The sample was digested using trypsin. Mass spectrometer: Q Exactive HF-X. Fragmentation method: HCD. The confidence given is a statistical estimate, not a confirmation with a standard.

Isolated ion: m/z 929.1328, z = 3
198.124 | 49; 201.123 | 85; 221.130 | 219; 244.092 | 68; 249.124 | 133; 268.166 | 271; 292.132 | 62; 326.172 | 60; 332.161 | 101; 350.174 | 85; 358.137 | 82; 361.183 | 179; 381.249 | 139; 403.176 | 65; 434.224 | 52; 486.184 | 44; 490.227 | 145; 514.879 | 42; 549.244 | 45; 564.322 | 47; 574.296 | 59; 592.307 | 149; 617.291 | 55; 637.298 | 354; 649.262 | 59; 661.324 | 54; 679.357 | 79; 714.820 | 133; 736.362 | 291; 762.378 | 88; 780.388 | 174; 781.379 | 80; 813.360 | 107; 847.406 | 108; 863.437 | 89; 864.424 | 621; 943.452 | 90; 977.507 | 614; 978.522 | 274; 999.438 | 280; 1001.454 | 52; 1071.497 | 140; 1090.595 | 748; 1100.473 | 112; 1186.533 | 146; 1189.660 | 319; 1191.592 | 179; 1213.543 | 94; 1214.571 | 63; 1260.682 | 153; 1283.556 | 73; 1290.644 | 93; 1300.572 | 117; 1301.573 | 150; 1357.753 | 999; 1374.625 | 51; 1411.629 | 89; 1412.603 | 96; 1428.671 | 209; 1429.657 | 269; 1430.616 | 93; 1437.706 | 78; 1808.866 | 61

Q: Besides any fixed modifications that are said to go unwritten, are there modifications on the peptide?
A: The answer is no.

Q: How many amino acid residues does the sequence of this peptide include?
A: Peptide length = 24 residues.

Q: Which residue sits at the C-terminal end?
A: Arginine [R].

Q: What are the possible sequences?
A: KSQTFSTYQDNQPAVLIQVFEGER
Match probability: 0.99

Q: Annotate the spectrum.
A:
b2-H2O 198.12
TF-CO internal 221.13
QD internal 244.09
TF internal 249.12
PAV internal 268.17
YQ internal 292.13
QDN internal 358.14
y3 361.18
PAVL internal 381.25
y4 490.23
b5-H2O 574.30
b5 592.31
y5 637.30
b6-H2O 661.32
b12 2+ 714.82
y6 736.36
b7-H2O 762.38
b7 780.39
y7-NH3 847.41
y7 864.42
b8 943.45
y8 977.51
b9 1071.50
y9 1090.60
b10 1186.53
y10 1189.66
y11 1260.68
b11-NH3 1283.56
b11 1300.57
b11 isotope 1301.57
y12 1357.75
b12-NH3 1411.63
b16 1808.87

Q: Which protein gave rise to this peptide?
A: Endoplasmic reticulum chaperone BIP (BIP, P12794), residues 70 to 93; it is shared, with other genes numbering 2.